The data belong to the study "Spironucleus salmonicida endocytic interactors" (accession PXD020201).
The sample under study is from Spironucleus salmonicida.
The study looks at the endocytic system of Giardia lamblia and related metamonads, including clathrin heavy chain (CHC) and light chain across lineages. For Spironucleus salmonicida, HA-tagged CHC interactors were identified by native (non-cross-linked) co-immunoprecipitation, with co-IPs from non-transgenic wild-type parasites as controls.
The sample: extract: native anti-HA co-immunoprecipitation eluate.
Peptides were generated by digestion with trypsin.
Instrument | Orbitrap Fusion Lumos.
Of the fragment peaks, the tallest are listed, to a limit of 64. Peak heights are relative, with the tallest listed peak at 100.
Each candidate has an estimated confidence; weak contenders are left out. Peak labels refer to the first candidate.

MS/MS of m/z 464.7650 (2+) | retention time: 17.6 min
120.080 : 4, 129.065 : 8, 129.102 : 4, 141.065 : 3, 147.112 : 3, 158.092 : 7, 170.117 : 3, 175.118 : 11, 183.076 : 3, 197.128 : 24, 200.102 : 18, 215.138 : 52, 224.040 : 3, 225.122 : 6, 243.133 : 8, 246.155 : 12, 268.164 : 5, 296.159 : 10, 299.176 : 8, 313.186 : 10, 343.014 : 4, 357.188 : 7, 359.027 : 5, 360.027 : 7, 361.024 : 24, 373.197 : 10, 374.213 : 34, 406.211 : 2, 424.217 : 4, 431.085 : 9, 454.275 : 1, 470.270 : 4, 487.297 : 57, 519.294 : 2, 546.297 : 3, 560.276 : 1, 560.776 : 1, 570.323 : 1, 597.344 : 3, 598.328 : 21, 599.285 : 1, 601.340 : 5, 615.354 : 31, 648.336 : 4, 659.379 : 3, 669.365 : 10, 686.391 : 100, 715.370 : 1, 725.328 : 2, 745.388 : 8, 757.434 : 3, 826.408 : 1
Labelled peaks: 686.391 y6 | 487.297 y4 | 215.138 a2 | 374.213 y3 | 615.354 y5 | 598.328 y5-NH3 | 200.102 int(AQ) | 246.155 y2 | 175.118 y1 | 313.186 int(IAQ) | 296.159 b3-H2O | 669.365 y6-NH3 | 243.133 b2 | 158.092 y1-NH3 | 357.188 y3-NH3 | 225.122 b2-H2O | 424.217 b4-H2O | 470.270 y4-NH3
Top candidate: EIAQIQAR
Certainty: confident
PTMs: none | Elemental formula: C39H69N13O13 | Calculated mass: 927.5138 Da | Precursor error: +1.8 ppm | Explained intensity: 70% | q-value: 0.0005 | Taxon: Spironucleus salmonicida | Observed mass: 927.515 Da | Order not fixed by the main ion series: E1-I2
Likely interfering peptide: NAPEIMQK/2 at m/z 465.74, with 147.112 y1 | 406.211 y3 | 519.294 y4 | 648.336 y5 | 745.388 y6